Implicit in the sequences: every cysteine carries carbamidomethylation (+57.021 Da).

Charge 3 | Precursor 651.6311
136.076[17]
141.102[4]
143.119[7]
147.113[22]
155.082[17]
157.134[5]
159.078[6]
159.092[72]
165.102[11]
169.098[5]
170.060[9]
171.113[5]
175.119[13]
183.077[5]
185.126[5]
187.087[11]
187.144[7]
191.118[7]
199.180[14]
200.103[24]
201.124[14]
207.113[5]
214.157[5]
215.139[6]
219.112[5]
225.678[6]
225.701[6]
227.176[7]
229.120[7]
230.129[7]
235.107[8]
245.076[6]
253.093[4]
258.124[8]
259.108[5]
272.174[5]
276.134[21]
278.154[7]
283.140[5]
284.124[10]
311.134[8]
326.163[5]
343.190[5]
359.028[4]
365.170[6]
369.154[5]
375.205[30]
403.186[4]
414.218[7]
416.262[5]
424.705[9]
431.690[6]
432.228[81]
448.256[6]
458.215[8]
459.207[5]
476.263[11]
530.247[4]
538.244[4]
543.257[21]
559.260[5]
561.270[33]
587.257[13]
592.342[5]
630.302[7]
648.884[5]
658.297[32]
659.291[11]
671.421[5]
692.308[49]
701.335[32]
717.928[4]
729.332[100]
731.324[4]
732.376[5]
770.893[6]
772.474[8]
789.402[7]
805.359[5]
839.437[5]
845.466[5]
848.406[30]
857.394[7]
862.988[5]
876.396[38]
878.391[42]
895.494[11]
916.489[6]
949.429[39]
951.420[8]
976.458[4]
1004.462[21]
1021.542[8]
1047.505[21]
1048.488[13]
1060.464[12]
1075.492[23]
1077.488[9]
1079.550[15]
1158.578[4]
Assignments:
- 147.113: y1 +K
- 278.154: y2 +M
- 375.205: y3 +P
- 432.228: y4 +G
- 561.270: y5 +E
- 692.308: y6 +M
- 878.391: y7 +W
- 949.429: y8 +A
- 1077.488: y9 +Q
- 343.190: b2 +WR
- 458.215: b3 +D
- 587.257: b4 +E
- 658.297: b5 +A
- 729.332: b6 +A
- 365.170: b6 2+
- 876.396: b7 +F
- 1004.462: b8 +Q
- 1075.492: b9 +A
- 538.244: b9 2+
- 414.218: y4-H2O
- 543.257: y5-H2O
- 1060.464: y9-NH3
- 530.247: y9-H2O 2+
- 326.163: b2-NH3
- 559.260: a4
- 630.302: a5
- 701.335: a6
- 848.406: a7
- 976.458: a8
- 1047.505: a9
- 155.082: int GP
- 191.118: int AF-CO
- 200.103: int QA
- 219.112: int AF
- 230.129: int AW-CO
- 245.076: int DE
- 258.124: int AW
- 276.134: int FQ
- 284.124: int EGP
- 159.092: immonium W
Sequence: WRDEAAFQAWMEGPMK [confident, 99%]
PTMs: none
Chemical formula: C88H125N23O24S2
Error: +0.3 ppm
Share of listed intensity explained: 68%
Bond coverage: 14 of 15
Observed mass: 1951.871 Da
Order not shown by the fragments: W1-R2

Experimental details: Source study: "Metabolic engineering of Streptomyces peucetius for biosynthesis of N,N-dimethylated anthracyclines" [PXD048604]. The sample analysed here came from Streptomyces peucetius subsp. caesius. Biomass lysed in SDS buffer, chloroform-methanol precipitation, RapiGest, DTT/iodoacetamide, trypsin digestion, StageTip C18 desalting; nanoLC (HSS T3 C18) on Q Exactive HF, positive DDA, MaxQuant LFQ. The peptides come from proteins digested with trypsin. Spectra from Q Exactive HF, fragmentation method HCD.